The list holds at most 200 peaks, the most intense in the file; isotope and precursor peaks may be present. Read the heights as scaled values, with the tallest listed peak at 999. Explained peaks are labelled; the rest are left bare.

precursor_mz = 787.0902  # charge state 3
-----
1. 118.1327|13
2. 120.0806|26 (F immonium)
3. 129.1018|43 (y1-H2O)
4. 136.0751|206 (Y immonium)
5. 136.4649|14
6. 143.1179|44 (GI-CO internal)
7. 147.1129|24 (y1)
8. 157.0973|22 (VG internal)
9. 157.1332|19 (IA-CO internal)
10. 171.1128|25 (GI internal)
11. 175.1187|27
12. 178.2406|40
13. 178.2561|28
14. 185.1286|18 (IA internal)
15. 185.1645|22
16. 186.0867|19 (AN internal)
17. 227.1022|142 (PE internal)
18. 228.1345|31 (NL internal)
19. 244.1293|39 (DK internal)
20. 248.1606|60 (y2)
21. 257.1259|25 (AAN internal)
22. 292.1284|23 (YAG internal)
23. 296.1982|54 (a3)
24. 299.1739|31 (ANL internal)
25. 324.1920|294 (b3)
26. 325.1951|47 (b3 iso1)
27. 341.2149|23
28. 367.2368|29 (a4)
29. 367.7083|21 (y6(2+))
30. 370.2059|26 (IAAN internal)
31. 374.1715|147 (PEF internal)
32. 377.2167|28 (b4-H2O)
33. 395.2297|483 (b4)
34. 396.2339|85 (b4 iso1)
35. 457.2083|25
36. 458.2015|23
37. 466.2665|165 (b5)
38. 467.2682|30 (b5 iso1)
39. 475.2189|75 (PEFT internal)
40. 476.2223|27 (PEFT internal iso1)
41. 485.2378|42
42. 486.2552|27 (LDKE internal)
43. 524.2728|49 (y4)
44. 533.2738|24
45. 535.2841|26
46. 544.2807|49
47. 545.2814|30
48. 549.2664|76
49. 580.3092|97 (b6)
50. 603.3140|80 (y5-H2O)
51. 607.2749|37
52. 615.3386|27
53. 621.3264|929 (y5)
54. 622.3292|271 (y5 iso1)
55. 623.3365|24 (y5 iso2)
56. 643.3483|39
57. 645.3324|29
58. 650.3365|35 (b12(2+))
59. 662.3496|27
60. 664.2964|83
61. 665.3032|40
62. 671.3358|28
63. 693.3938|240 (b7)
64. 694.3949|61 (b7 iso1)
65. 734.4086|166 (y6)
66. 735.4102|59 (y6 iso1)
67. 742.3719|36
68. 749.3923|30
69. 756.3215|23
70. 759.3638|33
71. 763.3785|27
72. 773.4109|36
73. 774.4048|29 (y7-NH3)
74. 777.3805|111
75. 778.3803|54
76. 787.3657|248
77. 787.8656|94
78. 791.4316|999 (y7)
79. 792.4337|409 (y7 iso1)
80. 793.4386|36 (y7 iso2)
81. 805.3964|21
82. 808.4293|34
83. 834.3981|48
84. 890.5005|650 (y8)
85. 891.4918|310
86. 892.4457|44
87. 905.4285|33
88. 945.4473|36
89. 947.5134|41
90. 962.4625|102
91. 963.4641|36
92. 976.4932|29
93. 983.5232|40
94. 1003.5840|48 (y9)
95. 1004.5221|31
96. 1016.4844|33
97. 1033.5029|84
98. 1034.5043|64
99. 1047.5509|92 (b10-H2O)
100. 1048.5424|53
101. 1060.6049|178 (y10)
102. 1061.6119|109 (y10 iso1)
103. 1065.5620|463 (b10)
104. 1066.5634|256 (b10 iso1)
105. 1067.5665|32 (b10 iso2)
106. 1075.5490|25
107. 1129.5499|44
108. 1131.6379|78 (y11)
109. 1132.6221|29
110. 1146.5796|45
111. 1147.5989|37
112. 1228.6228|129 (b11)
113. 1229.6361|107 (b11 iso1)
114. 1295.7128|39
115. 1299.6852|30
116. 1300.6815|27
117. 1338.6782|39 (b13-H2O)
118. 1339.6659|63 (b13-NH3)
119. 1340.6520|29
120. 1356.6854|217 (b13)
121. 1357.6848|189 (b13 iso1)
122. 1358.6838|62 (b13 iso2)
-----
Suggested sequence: (pyro)-QVIAANLDKEYAGIVGLPEFTK (prob. 99%)
Modified residues: cyclisation to pyroglutamate on the N-terminus
Molecular formula: C109H171N25O33
Calculated monoisotopic mass: 2358.2471 Da
Error: +0.7 ppm
Matched intensity: 75%
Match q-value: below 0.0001
Protein match: Aspartate aminotransferase (got-2.2, Q17994)
Position in protein: 71-92
Precursor neutral mass: 2358.249 Da
Stretches of unproven order: Q1-I3, D8-E10, E19-F20

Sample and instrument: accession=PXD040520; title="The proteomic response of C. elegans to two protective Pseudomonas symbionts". Organism: Caenorhabditis elegans. About 1,500 worms per replicate were lysed with SDS/guanidinium buffer, sonicated with glass beads, reduced, alkylated and digested by SP3. Label-free DDA HCD nanoLC-MS/MS used a 2 h gradient on a 50 cm C18 column with an Orbitrap Fusion Lumos. Proteins were digested with trypsin. Spectra were acquired by HCD fragmentation; the instrument was Orbitrap Fusion Lumos.